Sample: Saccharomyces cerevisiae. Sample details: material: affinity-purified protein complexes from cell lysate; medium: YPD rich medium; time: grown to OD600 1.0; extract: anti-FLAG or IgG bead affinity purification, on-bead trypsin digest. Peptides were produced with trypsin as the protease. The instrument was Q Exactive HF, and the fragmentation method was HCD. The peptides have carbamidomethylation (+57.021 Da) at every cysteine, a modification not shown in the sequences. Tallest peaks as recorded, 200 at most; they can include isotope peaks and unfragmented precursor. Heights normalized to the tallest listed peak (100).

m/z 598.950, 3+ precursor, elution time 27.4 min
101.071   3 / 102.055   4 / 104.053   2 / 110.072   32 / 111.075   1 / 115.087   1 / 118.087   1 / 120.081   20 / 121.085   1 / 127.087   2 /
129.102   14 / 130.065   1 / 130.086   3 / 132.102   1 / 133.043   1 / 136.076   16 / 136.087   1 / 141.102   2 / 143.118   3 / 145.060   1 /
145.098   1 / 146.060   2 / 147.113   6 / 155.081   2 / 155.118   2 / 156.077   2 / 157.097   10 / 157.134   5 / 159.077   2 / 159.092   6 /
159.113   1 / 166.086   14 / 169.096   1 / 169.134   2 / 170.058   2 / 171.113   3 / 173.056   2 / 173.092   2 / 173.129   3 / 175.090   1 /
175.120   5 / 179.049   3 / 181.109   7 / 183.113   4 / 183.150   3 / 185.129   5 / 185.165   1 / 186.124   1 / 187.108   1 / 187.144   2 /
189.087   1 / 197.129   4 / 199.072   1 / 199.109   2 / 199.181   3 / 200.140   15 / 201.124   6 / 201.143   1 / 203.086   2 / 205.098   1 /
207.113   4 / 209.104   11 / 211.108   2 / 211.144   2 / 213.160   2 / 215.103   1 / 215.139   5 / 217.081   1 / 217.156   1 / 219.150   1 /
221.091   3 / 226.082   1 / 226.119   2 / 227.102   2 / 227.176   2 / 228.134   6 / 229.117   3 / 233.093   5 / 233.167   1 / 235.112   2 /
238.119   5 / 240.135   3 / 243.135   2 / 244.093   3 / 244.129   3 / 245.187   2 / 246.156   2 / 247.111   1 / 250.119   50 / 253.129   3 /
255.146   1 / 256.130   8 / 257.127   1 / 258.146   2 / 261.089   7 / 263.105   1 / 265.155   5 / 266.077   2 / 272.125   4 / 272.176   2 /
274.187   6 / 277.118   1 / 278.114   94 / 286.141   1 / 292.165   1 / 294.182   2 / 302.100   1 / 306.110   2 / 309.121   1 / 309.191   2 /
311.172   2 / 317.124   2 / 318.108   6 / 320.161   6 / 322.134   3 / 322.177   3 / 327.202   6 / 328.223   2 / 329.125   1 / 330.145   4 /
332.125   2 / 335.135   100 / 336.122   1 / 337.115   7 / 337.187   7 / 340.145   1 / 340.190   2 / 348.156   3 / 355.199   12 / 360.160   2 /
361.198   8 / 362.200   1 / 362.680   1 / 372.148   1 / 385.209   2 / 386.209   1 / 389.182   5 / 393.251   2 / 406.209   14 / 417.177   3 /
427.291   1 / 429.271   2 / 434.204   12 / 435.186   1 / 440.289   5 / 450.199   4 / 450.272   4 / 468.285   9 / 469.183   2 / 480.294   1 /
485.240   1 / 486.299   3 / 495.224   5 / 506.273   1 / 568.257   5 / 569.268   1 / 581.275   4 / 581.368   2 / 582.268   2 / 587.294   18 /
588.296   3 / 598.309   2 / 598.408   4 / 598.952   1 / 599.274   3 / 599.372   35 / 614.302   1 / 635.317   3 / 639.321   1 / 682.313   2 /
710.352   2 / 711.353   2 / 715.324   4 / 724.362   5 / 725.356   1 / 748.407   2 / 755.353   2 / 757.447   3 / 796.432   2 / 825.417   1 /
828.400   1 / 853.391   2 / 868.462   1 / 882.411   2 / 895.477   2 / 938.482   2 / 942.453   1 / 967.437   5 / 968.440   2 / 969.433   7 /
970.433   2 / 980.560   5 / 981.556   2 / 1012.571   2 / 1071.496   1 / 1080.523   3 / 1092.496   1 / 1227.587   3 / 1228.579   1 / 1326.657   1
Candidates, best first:
* HAMEVFLNEHPEWR (confidence 0.99)
Modifications: none
Elemental formula: C81H115N23O22S
Monoisotopic mass: 1793.8308 Da
Intensity explained: 17%
Species: Saccharomyces cerevisiae
Precursor neutral mass: 1793.828 Da
Specificity: one end was not made by the enzyme
Residues whose order the peaks leave open: H1-A2, P11-E12
Interpreted peaks:
immonium E: 102.055
immonium M: 104.053
immonium H: 110.072
immonium H isotope: 111.075
immonium F: 120.081
immonium F isotope: 121.085
immonium W: 159.092
y1: 175.120
a2: 181.109
b2: 209.104
b3-H2O: 322.134
b3: 340.145
y2: 361.198
y2 isotope: 362.200
y5(2+): 362.680
b4: 469.183
b5: 568.257
y4: 587.294
y4 isotope: 588.296
p(3+): 598.952
y9(2+): 614.302
b6: 715.324
y5: 724.362
b7: 828.400
y6: 853.391
b8: 942.453
y7: 967.437
y7 isotope: 968.440
b9: 1071.496
y8: 1080.523
y9: 1227.587
y10: 1326.657